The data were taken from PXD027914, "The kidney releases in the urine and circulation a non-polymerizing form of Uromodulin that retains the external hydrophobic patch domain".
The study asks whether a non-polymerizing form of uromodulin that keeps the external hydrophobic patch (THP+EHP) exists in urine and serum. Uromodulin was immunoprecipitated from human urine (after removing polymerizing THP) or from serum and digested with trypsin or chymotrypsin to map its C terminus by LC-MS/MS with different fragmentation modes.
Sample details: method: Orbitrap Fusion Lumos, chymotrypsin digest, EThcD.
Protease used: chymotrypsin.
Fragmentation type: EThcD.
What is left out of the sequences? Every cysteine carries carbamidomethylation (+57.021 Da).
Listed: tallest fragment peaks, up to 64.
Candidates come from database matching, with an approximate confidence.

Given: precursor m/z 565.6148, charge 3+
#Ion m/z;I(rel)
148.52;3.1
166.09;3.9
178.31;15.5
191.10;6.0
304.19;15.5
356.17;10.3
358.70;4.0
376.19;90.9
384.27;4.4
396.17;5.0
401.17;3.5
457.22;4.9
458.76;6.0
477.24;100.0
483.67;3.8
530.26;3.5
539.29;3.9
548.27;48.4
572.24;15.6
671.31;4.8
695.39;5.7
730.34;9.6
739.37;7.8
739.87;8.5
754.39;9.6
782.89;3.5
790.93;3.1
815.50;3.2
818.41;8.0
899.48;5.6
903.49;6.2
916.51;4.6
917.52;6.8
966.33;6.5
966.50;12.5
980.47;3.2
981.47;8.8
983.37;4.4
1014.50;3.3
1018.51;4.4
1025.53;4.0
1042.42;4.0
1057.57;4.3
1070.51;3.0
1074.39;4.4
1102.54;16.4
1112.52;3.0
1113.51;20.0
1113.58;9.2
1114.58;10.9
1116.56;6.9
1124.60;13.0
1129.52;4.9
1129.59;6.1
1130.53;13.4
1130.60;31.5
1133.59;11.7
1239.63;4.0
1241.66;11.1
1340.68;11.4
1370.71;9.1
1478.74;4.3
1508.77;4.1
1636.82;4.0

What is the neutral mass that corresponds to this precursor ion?
1693.823 Da, calculated as (m/z − 1.00728) × 3.

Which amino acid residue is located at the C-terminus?
W (tryptophan).

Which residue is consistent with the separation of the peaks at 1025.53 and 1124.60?
Gap of 99.07 observed, consistent with residue mass 99.07 for valine (V).

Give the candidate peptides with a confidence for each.
NSHTDVVPVFKEHW
Confidence: firm

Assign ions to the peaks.
572.24 c(5) | 1124.60 z(9) | 966.50 c(9) | 1340.68 z(11) | 1241.66 c(11) | 1114.58 c(10) iso1 | 356.17 c(3) | 730.34 z(5) | 754.39 c(13)^2 | 1113.58 c(10) | 1370.71 c(12) | 739.87 z(12)^2 iso1 | 739.37 z(12)^2 | 457.22 c(4) | 671.31 c(6) | 1478.74 z(12)+H | 1239.63 z(10) | 1025.53 z(8) | 782.89 z(13)^2

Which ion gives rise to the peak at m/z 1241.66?
Peak m/z 1241.66 -> c(11): the first 11 residues (NSHTDVVPVFK), charge 1+.

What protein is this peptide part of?
Aminoacylase-1 (ACY1, Q03154), residues 78 to 91.